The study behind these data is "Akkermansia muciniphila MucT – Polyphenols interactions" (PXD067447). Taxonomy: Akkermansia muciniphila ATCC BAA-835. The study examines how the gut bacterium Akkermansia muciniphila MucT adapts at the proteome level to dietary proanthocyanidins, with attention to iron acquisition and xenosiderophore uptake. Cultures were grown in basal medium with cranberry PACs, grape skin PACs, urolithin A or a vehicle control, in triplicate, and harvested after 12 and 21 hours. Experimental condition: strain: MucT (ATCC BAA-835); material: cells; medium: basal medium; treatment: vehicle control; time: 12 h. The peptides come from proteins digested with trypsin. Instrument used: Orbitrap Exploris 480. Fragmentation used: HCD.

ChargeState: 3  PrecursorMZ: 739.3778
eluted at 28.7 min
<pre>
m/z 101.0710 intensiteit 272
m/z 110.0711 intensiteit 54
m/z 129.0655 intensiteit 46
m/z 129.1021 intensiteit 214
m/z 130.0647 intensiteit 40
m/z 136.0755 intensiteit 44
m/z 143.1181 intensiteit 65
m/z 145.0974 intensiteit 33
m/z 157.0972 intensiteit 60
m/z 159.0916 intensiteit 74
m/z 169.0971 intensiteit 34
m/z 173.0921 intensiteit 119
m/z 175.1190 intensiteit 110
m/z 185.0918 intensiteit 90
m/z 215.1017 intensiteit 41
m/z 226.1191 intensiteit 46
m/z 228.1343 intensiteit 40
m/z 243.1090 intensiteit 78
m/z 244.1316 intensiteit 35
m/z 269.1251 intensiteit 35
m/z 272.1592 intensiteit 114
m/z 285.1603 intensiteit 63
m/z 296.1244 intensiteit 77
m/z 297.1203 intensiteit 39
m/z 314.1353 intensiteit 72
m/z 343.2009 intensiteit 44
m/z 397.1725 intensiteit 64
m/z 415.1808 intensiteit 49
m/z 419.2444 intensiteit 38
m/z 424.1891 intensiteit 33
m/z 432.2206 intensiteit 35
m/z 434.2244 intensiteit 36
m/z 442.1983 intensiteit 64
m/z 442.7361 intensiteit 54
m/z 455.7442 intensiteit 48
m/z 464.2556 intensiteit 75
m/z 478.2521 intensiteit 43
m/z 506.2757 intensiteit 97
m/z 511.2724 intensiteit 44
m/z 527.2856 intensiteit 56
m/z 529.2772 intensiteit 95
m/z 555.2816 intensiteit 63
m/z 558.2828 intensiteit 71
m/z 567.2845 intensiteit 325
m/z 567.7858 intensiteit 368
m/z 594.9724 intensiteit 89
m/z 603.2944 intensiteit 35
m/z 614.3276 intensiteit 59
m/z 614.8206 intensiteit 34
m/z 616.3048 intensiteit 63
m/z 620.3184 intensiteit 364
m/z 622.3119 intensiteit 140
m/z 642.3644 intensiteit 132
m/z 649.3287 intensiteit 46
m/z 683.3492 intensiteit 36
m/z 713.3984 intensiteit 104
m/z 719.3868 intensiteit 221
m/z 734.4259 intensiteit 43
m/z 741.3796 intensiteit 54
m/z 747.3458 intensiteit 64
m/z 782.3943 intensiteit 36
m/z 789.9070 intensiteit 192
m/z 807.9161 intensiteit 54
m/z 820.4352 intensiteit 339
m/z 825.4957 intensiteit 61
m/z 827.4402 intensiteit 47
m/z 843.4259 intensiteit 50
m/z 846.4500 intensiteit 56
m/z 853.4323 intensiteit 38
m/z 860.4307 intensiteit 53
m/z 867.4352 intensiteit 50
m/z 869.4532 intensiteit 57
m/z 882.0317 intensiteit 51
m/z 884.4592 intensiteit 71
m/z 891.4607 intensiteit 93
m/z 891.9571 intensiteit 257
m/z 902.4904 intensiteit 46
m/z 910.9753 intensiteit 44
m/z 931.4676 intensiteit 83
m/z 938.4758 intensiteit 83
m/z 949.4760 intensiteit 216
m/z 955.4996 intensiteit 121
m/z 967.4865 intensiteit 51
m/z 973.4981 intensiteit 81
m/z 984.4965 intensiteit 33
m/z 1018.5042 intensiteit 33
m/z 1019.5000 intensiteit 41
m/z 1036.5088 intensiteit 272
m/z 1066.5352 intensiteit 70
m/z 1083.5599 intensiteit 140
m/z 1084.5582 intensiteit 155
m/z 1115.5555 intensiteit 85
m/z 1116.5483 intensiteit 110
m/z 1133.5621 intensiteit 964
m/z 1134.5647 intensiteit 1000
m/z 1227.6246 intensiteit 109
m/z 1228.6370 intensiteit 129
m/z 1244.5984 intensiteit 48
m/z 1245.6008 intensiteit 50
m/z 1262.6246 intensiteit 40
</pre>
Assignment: VDKWLANGAQPSETVNSMIR
Probability correct: 0.99
PTMs: none | Calculated monoisotopic mass: 2215.1056 Da | Intensity explained: 69% | Bond coverage: 17 of 19 | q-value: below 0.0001
Interpreted peaks:
- 1134.5647: y10 13C
- 1133.5621: y10
- 567.7858: y10^2+ 13C
- 620.3184: y5
- 820.4352: y7
- 567.2845: y10^2+
- 1036.5088: y9
- 101.0710: imm Q
- 719.3868: y6
- 949.4760: y8
- 789.9070: b15-H2O^2+
- 1084.5582: b10 13C
- 622.3119: y11-H2O^2+
- 1083.5599: b10
- 642.3644: b5
- 955.4996: b9
- 175.1190: y1
- 713.3984: b6
- 506.2757: y4
- 529.2772: b4
- 185.0918: internal PS
- 1115.5555: y10-H2O
- 931.4676: y8-H2O
- 938.4758: b9-NH3
- 243.1090: internal ANG
- 296.1244: internal PSE-H2O
- 159.0916: imm W
- 314.1353: internal PSE
- 884.4592: b8
- 558.2828: y10-H2O^2+
- 1066.5352: b10-NH3
- 157.0972: internal PS-CO
- 442.7361: b8^2+
- 867.4352: b8-NH3
- 1245.6008: y11-NH3 13C
- 415.1808: internal PSET
- 1244.5984: y11-NH3
- 827.4402: b7
- 226.1191: internal QP
- 129.0655: internal GA
- 343.2009: b3
- 478.2521: b9^2+
- 215.1017: b2
- 1019.5000: y9-H2O 13C
- 419.2444: y3
- 434.2244: b8-NH3^2+
- 244.1316: internal DK
- 603.2944: y5-NH3
- 1018.5042: y9-H2O